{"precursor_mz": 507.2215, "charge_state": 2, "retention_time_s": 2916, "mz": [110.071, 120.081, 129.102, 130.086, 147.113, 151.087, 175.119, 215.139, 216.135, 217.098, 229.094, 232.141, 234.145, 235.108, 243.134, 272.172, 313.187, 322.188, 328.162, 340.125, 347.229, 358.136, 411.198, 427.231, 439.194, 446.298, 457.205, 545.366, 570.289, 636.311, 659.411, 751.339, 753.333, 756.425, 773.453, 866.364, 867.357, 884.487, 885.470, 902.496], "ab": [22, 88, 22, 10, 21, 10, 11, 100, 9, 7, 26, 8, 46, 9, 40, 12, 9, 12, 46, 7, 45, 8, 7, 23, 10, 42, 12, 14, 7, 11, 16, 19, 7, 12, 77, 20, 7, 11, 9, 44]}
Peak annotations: 175.119 [y1+ +R], 322.188 [y2+ +F], 636.311 [y5+ +NAE], 751.339 [y6+ +D], 866.364 [y7+ +D], 235.108 [a2+], 120.081 [immonium F]
Possible peptides:
  FDDNAEFR, probability 99%
Modifications: none
Molecular formula: C44H60N12O16
Precursor mass error: +3.4 ppm
Measured neutral mass: 1012.428 Da
Residues the ladder does not order: N4-E6

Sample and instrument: This sample is of Bombyx mori origin. Recorded for this sample: material: whole animal; time: egg, freshly laid (white); stage: egg. The proteins were cleaved with trypsin. Run on Orbitrap Exploris 480, fragmented with HCD.